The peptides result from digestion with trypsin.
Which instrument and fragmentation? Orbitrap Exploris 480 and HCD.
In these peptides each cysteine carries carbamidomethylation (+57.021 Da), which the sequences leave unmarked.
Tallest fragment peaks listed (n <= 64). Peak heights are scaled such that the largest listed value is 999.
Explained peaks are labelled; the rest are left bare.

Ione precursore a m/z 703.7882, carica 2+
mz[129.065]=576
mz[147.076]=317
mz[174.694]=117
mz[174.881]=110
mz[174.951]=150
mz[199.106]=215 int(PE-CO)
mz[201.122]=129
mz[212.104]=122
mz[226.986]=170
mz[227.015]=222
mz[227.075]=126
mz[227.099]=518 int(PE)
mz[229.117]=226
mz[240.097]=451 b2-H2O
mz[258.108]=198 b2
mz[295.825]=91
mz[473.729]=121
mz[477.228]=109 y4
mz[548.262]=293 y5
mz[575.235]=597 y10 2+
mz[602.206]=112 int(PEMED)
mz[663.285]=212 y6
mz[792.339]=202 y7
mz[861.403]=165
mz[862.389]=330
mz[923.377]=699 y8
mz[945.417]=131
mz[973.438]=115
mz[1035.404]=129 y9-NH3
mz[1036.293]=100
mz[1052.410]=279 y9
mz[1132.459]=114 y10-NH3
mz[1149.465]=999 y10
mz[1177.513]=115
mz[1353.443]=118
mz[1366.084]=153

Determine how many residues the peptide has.
12 amino acid residues.

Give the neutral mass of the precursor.
Result 1405.562 Da; calc: (m/z − 1.00728) × 2.

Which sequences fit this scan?
EQPEMEDANSEK - 0.99

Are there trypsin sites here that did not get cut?
Count: 0.

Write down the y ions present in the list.
y4, y5, y6, y7, y8, y9 and y10.

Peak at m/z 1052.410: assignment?
The ion observed at m/z 1052.410 is y9. It represents the last 9 residues (EMEDANSEK), charge 1+.

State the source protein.
Serine/threonine-protein kinase PRP4 homolog (PRP4K, Q13523), residues 11 to 22.